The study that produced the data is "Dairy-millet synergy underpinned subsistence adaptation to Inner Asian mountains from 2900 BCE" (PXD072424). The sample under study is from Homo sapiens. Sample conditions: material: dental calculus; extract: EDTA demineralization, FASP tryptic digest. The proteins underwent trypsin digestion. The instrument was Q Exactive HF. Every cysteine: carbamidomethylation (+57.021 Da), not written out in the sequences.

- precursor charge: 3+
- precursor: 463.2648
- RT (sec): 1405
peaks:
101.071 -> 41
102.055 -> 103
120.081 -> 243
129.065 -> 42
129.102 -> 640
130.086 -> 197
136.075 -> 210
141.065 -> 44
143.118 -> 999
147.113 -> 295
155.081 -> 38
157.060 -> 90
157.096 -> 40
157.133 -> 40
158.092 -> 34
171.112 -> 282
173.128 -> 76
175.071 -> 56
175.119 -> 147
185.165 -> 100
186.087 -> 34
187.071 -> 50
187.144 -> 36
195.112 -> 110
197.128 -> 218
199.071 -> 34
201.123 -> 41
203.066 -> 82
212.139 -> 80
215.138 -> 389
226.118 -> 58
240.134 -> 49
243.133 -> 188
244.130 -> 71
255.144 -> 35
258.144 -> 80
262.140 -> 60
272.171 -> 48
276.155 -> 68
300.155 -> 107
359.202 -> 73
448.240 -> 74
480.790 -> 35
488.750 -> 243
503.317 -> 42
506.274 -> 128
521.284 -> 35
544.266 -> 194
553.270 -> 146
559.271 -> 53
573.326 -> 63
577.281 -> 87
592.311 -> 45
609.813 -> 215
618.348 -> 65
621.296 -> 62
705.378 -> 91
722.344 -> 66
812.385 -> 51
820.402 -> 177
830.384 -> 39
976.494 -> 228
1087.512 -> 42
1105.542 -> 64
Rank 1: ELANTIKN[+0.9840]IKDK 0.98
Chemical formula: C60H106N16O21
Precursor error: +0.5 ppm
Share of listed intensity explained: 27%
Bonds covered: 6 of 11
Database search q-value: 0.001
Source protein: Protein S100-A12 (S100A12, P80511)
Location: 40-51
Protein's organism: Homo sapiens
Observed mass: 1386.773 Da
Order taken from the database: E1-L2, A3-N4, T5-K7, I9-K10
Ions assigned:
| m/z | ion |
|---|---|
| 147.113 | y1 +K |
| 262.140 | y2 +D |
| 503.317 | y4 +IK |
| 618.348 | y5 +N[+0.9840] |
| 480.790 | y8 2+ +TIK |
| 573.326 | y10 2+ +AN |
| 243.133 | b2 +EL |
| 129.102 | y1-H2O |
| 130.086 | y1-NH3 |
| 244.130 | y2-H2O |
| 102.055 | a1 |
| 215.138 | a2 |